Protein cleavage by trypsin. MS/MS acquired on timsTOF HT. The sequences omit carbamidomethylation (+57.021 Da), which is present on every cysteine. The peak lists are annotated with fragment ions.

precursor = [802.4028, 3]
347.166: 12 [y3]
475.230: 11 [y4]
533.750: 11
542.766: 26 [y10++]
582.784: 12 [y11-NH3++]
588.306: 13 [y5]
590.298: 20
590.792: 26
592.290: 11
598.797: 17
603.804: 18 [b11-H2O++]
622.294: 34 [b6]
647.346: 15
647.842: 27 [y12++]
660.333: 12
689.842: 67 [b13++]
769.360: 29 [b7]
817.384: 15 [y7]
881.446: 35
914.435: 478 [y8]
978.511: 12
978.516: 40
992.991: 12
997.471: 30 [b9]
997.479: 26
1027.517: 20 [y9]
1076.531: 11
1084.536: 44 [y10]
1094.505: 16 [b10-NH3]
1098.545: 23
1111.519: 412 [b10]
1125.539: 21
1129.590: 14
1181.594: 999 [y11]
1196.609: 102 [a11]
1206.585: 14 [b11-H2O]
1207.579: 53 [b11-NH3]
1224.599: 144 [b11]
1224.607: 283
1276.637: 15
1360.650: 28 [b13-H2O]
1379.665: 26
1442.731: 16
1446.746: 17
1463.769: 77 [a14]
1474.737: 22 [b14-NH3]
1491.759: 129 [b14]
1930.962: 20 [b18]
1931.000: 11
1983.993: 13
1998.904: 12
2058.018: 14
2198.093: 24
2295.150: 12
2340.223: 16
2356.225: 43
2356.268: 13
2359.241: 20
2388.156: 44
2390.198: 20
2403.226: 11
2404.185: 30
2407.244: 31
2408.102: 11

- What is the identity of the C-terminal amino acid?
  R = arginine.

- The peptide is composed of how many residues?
  22 residues in total.

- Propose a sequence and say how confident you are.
  AGQHEVFIDNLPGLPDNLQGDR [confident, 99%]

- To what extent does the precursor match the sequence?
  Using the theoretical m/z of 802.3997, one obtains an error of +3.9 ppm.